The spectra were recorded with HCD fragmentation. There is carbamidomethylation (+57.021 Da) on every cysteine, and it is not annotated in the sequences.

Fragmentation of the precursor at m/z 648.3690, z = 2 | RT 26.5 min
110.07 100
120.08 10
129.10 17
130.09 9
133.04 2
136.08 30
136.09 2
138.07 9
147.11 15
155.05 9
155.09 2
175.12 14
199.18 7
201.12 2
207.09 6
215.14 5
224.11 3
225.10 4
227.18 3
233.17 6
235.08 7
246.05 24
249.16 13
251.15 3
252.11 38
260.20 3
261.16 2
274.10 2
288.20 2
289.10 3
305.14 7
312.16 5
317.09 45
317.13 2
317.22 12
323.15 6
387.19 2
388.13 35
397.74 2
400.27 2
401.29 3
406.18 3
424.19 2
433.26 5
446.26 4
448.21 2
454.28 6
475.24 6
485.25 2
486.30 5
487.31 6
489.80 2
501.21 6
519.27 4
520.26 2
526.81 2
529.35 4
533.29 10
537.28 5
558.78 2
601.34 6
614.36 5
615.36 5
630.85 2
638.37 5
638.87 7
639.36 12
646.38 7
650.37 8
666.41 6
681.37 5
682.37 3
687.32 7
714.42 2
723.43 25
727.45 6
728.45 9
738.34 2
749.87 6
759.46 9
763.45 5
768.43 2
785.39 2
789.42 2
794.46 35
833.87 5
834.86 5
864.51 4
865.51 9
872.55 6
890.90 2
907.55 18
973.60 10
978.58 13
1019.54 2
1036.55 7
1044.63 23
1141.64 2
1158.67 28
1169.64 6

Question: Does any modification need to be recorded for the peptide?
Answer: No, nothing to report.

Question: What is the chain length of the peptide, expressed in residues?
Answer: Its length is 12 residues.

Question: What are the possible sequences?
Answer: HNATLILSEGLK [almost certain, 99%]

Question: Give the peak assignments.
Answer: 110.07 = immonium H | 129.10 = y1-H2O | 130.09 = y1-NH3 | 147.11 = y1 | 199.18 = int. LI-CO | 201.12 = int. LS | 215.14 = int. TL | 224.11 = a2 | 227.18 = int. LI | 235.08 = b2-NH3 | 252.11 = b2 | 260.20 = y2 | 274.10 = int. SEG | 305.14 = b3-H2O | 317.22 = y3 | 323.15 = b3 | 387.19 = int. LSEG | 406.18 = b4-H2O | 424.19 = b4 | 446.26 = y4 | 519.27 = b5-H2O | 520.26 = b5-NH3 | 533.29 = y5 | 537.28 = b5 | 639.36 = precursor-H2O++ | 646.38 = y6 | 650.37 = b6 | 759.46 = y7 | 763.45 = b7 | 872.55 = y8 | 973.60 = y9 | 1036.55 = b10 | 1044.63 = y10 | 1141.64 = y11-NH3 | 1158.67 = y11